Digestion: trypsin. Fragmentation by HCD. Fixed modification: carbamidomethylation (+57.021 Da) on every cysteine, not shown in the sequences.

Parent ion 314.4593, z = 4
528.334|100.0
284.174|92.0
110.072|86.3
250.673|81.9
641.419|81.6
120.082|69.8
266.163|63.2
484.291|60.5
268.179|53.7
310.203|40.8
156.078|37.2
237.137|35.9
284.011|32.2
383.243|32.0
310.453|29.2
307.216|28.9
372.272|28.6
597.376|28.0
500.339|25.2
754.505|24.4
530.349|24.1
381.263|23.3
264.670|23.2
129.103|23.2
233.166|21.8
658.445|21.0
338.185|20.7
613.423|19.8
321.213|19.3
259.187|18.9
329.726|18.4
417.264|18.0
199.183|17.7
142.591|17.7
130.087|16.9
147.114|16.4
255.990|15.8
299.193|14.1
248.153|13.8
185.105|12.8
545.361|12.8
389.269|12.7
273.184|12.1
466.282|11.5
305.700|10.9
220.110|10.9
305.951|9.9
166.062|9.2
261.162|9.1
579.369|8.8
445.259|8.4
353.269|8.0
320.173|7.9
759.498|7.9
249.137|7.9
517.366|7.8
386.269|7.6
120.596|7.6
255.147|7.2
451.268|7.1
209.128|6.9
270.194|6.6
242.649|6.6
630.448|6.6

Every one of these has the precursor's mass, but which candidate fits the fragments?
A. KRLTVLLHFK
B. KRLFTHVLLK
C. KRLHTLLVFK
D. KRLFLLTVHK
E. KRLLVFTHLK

D fits best. Matched b and y ions stand at 2 for A, 3 for B, 3 for C, 13 for D and 1 for E.

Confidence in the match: almost certain
Peak labels:
| m/z | ion |
|---|---|
| 528.334 | b4-NH3 |
| 284.174 | y2 |
| 110.072 | H immonium |
| 641.419 | b5-NH3 |
| 120.082 | F immonium |
| 266.163 | y2-H2O |
| 484.291 | y4 |
| 268.179 | b2-NH3 |
| 310.203 | p-NH3⁴⁺ |
| 237.137 | internal VH |
| 383.243 | y3 |
| 310.453 | p-NH3⁴⁺+i |
| 597.376 | y5 |
| 754.505 | b6-NH3 |
| 530.349 | internal RLFL |
| 381.263 | b3-NH3 |
| 264.670 | b4-NH3²⁺ |
| 129.103 | y1-H2O |
| 233.166 | internal LF-CO |
| 658.445 | b5 |
| 338.185 | internal TVH |
| 321.213 | b5-NH3²⁺ |
| 329.726 | b5²⁺ |
| 417.264 | internal RLF |
| 142.591 | y2²⁺ |
| 130.087 | y1-NH3 |
| 147.114 | y1 |
| 299.193 | y5²⁺ |
| 545.361 | b4 |
| 273.184 | b4²⁺ |
| 466.282 | y4-H2O |
| 261.162 | internal LF |
| 579.369 | y5-H2O |
| 320.173 | internal TVH-H2O |
| 517.366 | a4 |
| 386.269 | b6²⁺ |
| 451.268 | internal LTVH |
| 270.194 | internal RL |
| 242.649 | y4²⁺ |
| 630.448 | a5 |